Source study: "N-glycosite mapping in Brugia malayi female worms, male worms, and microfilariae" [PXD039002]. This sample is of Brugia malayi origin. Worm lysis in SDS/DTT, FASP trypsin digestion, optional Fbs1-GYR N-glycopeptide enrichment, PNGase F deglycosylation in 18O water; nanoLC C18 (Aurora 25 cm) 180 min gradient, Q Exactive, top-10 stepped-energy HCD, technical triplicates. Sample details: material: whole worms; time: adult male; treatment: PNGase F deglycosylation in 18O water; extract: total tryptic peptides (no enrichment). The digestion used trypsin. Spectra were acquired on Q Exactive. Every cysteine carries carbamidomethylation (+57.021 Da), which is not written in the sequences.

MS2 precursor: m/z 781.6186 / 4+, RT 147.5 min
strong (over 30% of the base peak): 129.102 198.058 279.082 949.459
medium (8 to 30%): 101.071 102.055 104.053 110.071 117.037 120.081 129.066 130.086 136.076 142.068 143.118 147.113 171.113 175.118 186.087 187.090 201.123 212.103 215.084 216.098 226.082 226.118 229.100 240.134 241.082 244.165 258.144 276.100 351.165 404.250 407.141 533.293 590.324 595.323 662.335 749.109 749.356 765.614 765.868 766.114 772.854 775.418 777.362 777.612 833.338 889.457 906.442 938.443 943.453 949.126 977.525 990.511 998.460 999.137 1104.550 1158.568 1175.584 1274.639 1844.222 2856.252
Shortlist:
1) MM[+15.9949]QTENDLDKAQEDLAVANTNLEEKEK	65%
2) M[+15.9949]MQTENDLDKAQEDLAVANTNLEEKEK	30%
The peaks do not settle the modification site.
Measured neutral mass: 3122.445 Da
Peak identities (top candidate):
101.071	imm(Q)
102.055	imm(E)
104.053	imm(M)
129.102	y(1)-H2O
130.086	y(1)-NH3
147.113	y(1)
215.084	b(2)-CH4SO
258.144	y(2)-H2O
279.082	b(2)
404.250	y(3)
407.141	b(3)
533.293	y(4)
662.335	y(5)
765.614	prec-CH4SO++++
765.868	prec-CH4SO++++ 13C
766.114	prec-CH4SO++++ 13C2
775.418	y(6)
777.362	prec-NH3++++
777.612	prec-NH3++++ 13C
833.338	b(14)++
889.457	y(7)
906.442	y(24)+++
949.126	y(25)+++
949.459	y(25)+++ 13C
990.511	y(8)
1104.550	y(9)
1158.568	y(10)-NH3
1175.584	y(10)